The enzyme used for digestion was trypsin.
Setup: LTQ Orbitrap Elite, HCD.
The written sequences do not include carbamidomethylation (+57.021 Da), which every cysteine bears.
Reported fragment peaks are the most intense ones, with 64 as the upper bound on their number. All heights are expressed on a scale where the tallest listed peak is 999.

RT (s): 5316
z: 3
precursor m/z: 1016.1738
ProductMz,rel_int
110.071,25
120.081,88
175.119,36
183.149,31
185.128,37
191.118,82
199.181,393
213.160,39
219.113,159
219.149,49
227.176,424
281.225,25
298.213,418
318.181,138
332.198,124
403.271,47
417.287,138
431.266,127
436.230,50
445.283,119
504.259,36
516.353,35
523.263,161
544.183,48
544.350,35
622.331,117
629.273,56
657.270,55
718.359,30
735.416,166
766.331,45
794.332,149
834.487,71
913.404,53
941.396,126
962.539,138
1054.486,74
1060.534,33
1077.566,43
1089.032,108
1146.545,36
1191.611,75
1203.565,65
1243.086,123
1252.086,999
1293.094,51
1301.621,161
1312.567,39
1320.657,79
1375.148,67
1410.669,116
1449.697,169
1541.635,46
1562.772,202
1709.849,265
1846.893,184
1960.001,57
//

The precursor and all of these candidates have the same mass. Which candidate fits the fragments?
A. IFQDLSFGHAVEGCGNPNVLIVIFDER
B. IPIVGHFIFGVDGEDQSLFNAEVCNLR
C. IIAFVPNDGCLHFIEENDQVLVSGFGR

Option C. Match counts for b and y ions: 2 for A, 1 for B and 26 for C.

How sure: 99%
Peak annotations: 110.071: H immonium | 120.081: F immonium | 175.119: y1 | 185.128: internal IA | 191.118: internal AF-CO | 199.181: a2 | 213.160: internal VL | 219.113: internal AF | 227.176: b2 | 298.213: b3 | 318.181: internal AFV | 332.198: internal IAF | 417.287: a4 | 431.266: internal IAFV | 436.230: y4 | 445.283: b4 | 516.353: a5 | 523.263: y5 | 544.183: internal PNDGC | 544.350: b5 | 622.331: y6 | 657.270: internal PNDGCL | 735.416: y7 | 834.487: y8 | 962.539: y9 | 1077.566: y10 | 1089.032: y19²⁺ | 1146.545: y20²⁺ | 1191.611: y11 | 1203.565: y21²⁺ | 1243.086: y22-H2O²⁺ | 1252.086: y22²⁺ | 1293.094: y23-NH3²⁺ | 1301.621: y23²⁺ | 1320.657: y12 | 1375.148: y24²⁺ | 1410.669: y25²⁺ | 1449.697: y13 | 1562.772: y14 | 1709.849: y15 | 1846.893: y16 | 1960.001: y17